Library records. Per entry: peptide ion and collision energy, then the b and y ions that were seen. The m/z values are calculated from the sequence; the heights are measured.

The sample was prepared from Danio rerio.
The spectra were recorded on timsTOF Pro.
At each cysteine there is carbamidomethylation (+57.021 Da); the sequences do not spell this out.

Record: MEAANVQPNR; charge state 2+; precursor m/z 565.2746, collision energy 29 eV
261.090 55 b2
332.127 13 b3
386.215 68 y3
403.165 100 b4
514.273 64 y4
613.342 24 y5
616.276 31 b6
727.385 13 y6
744.334 13 b7
798.422 61 y7
869.459 64 y8
998.501 25 y9

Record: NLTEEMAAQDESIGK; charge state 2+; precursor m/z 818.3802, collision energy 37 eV
204.134 40 y2
228.134 35 b2
317.218 99 y3
329.182 42 b3
404.250 52 y4
458.225 33 b4
533.293 35 y5
587.267 71 b5
648.320 35 y6
718.308 35 b6
776.378 51 y7
789.345 28 b7
847.416 100 y8
860.382 15 b8
918.453 60 y9
988.440 5 b9
1049.493 53 y10
1178.536 26 y11
1232.510 16 b11
1307.578 12 y12
1408.626 13 y13

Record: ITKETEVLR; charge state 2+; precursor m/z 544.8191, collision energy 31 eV
215.139 3 b2
288.203 9 y2
343.234 1 b3
387.271 20 y3
472.277 10 b4
516.314 12 y4
573.324 4 b5
617.362 38 y5
702.367 1 b6
746.404 60 y6
801.435 6 b7
874.499 100 y7
914.519 7 b8
975.547 37 y8

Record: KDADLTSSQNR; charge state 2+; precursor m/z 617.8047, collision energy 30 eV
244.129 41 b2
315.166 54 b3
417.220 50 y3
430.193 55 b4
504.252 38 y4
543.277 21 b5
591.284 100 y5
644.325 28 b6
692.332 88 y6
731.357 19 b7
805.416 82 y7
920.443 32 y8
946.448 11 b9
991.480 45 y9
1106.507 56 y10

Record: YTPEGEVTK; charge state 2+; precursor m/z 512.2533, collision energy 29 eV
248.160 7 y2
265.118 6 b2
347.229 10 y3
362.171 1 b3
476.271 2 y4
491.214 1 b4
533.293 22 y5
662.336 31 y6
677.278 1 b6
759.388 100 y7
776.346 1 b7
860.436 2 y8
877.394 1 b8

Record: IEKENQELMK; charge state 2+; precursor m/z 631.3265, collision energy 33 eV
243.134 11 b2
278.153 51 y2
371.229 27 b3
391.237 61 y3
500.271 94 b4
520.280 52 y4
614.314 89 b5
648.339 100 y5
742.373 58 b6
762.381 70 y6
871.416 96 b7
891.424 100 y7
984.500 56 b8
1019.519 58 y8
1115.540 15 b9
1148.562 58 y9

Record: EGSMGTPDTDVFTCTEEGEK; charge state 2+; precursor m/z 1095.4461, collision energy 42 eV
274.103 53 b3
333.177 61 y3
405.144 31 b4
462.165 58 b5
462.219 60 y4
563.213 100 b6
591.262 83 y5
660.266 14 b7
692.310 22 y6
775.293 24 b8
852.340 12 y7
876.340 22 b9
953.388 40 y8
1090.436 43 b11
1100.456 25 y9
1314.552 12 y11
1627.679 71 y14

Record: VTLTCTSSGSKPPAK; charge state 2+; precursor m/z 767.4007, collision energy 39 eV
314.207 25 b3
315.203 58 y3
412.255 100 y4
415.255 49 b4
540.350 34 y5
575.286 31 b5
627.382 32 y6
676.333 10 b6
684.404 31 y7
763.365 6 b7
771.436 22 y8
850.398 14 b8
858.468 49 y9
959.516 24 y10
1119.546 14 y11
1122.546 22 b11
1219.599 6 b12
1220.594 13 y12
1333.678 31 y13

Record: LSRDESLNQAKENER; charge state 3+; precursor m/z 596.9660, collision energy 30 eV
304.162 20 y2
338.175 36 y5^2
344.667 53 b6^2
357.224 19 b3
373.693 100 y6^2
418.204 19 y3
458.230 55 b8^2
472.251 39 b4
494.744 33 y8^2
522.259 39 b9^2
547.247 81 y4
551.286 48 y9^2
601.294 22 b5
659.323 34 y11^2
675.342 62 y5
686.347 30 b12^2
688.326 62 b6
746.379 49 y6
801.410 51 b7
807.890 34 b14^2
874.438 48 y7
915.453 22 b8
988.481 31 y8

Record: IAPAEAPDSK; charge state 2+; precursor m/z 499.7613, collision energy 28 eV
234.145 39 y2
282.181 32 b3
349.172 36 y3
446.225 47 y4
482.261 15 b5
517.262 31 y5
646.304 26 y6
717.341 100 y7
814.394 90 y8
885.431 20 y9